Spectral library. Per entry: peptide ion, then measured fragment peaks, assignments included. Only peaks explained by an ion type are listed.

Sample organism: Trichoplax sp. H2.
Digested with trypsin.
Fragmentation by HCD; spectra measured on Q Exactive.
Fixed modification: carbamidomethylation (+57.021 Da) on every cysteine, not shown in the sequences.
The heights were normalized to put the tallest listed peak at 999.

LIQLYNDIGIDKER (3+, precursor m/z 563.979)
136.076	999	Imm-Y
175.119	344	y(1)
199.180	794	a(2)
227.175	166	b(2)
355.235	143	b(3)
359.196	52	y(6) 2+
393.140	124	YND internal
432.257	157	y(3)
473.249	54	y(8) 2+
530.275	70	y(9) 2+
611.804	196	y(10) 2+
668.349	138	y(11) 2+
717.388	443	y(6)
723.370	112	y(12)-H2O 2+
723.868	217	y(12)-NH3 2+
830.471	174	y(7)
1059.540	57	y(9)
1222.597	63	y(10)
Match probability: 99%

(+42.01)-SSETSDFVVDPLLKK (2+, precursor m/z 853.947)
120.080	234	Imm-F
129.102	233	y(1)-H2O
130.086	168	y(1)-NH3
147.112	63	y(1)
199.071	246	b(2)-H2O
217.082	83	b(2)
242.185	58	LK internal
275.207	250	y(2)
324.228	59	PLL internal
328.112	215	b(3)-H2O
346.123	179	b(3)
388.290	53	y(3)
429.160	76	b(4)-H2O
447.172	361	b(4)
452.322	64	PLLK internal
516.196	177	b(5)-H2O
598.428	999	y(5)
631.225	207	b(6)-H2O
649.231	86	b(6)
713.453	217	y(6)
796.293	53	b(7)
812.524	327	y(7)
911.596	81	y(8)
1058.657	188	y(9)
1173.688	191	y(10)
1260.719	196	y(11)
1361.768	76	y(12)
Match probability: 99%

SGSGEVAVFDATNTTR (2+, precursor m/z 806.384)
120.081	54	Imm-F
145.060	173	b(2)
175.118	145	y(1)
187.071	101	GE internal
202.084	31	GSG internal
229.117	111	EV internal
232.092	109	b(3)
256.092	41	SGE-H2O internal
271.103	123	b(4)-H2O
274.102	180	SGE internal
276.166	40	y(2)
286.138	140	GEV internal
289.115	36	b(4)
331.123	42	GSGE internal
357.174	52	GEVA internal
373.169	45	SGEV internal
390.162	36	a(5)
400.145	401	b(5)-H2O
418.157	316	b(5)
491.259	114	y(4)
499.212	209	b(6)-H2O
517.222	140	b(6)
570.249	278	b(7)-H2O
588.264	219	b(7)
592.305	49	y(5)
663.342	442	y(6)
669.313	43	b(8)-H2O
687.326	67	b(8)
778.364	358	y(7)
925.436	943	y(8)
1024.505	598	y(9)
1095.540	999	y(10)
1194.603	438	y(11)
Match probability: 99%

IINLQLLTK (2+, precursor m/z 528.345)
84.045	47	Imm-Q-NH3
84.081	77	Imm-K-NH3
86.097	999	Imm-L/I
87.056	22	Imm-N
101.071	57	Imm-Q
129.102	98	y(1)-H2O
130.086	44	y(1)-NH3
147.113	44	y(1)
199.181	231	a(2)
227.176	64	b(2)
248.161	19	y(2)
356.189	17	NLQ internal
469.276	13	INLQ internal
474.326	13	y(4)
602.385	13	y(5)
715.468	17	y(6)
829.507	59	y(7)
942.598	21	y(8)
Match probability: 99%